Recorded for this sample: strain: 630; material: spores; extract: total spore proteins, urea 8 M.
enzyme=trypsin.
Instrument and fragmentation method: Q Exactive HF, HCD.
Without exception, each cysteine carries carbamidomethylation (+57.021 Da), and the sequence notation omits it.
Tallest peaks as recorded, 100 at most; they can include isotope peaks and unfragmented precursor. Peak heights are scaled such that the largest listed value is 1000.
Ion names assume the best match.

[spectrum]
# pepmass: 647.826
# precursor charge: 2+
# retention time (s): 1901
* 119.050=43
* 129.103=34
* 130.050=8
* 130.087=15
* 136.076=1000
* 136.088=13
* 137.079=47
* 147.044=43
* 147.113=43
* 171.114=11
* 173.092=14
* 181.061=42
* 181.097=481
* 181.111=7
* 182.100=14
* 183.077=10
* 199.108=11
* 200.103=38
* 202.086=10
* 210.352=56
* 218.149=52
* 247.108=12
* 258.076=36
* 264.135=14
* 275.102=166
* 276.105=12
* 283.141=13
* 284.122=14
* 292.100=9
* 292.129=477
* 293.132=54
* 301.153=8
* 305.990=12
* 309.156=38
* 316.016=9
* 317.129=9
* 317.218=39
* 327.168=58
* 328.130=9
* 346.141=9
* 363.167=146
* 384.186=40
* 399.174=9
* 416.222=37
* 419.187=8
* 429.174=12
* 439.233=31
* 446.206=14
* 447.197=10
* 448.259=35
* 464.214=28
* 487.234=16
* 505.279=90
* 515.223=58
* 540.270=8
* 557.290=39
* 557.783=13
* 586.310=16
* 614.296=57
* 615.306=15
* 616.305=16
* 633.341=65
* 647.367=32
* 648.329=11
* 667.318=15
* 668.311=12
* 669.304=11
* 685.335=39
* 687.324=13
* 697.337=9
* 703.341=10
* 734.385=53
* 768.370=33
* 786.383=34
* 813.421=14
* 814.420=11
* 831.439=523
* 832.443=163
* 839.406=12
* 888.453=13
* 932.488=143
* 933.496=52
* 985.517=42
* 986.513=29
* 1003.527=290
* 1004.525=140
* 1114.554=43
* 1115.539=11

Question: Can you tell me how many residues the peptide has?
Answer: It contains 12 residues.

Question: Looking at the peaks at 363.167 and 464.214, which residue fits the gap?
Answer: A difference of 101.047 is observed; it matches threonine (T), residue mass 101.048.

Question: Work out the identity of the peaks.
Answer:
mz,ion
129.103,y1-H2O
130.087,y1-NH3
136.076,Imm-Y
137.079,Imm-Y M+1
147.113,y1
171.114,VA internal
173.092,AT internal
181.097,TP-H2O internal
182.100,TP-H2O internal M+1
199.108,TP internal
200.103,QA internal
218.149,y2
264.135,a2
275.102,b2-NH3
276.105,b2-NH3 M+1
283.141,QAT-H2O internal
292.129,b2
293.132,b2 M+1
301.153,QAT internal
309.156,PTQ-H2O internal
317.129,QGM internal
317.218,y3
327.168,PTQ internal
346.141,b3-NH3
363.167,b3
384.186,PTQG internal
416.222,y8^2
446.206,b4-H2O
448.259,y4
464.214,b4
505.279,y5
557.290,y11-H2O^2
557.783,y11-NH3^2
614.296,PTQGMV internal
616.305,y6-NH3
633.341,y6
734.385,y7
813.421,y8-H2O
814.420,y8-H2O M+1
831.439,y8
832.443,y8 M+1
932.488,y9
933.496,y9 M+1
985.517,y10-H2O
986.513,y10-H2O M+1
1003.527,y10
1004.525,y10 M+1
1114.554,y11-NH3

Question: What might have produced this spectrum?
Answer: YQATPTQGMVAK
Probability correct: 0.99
Alternative assignments: none in contention

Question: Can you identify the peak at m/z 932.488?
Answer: The annotation at m/z 932.488 is y9, which stands for the last 9 residues (TPTQGMVAK), charge 1+.

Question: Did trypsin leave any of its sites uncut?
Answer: Zero missed sites.

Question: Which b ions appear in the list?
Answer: b2, b3 and b4.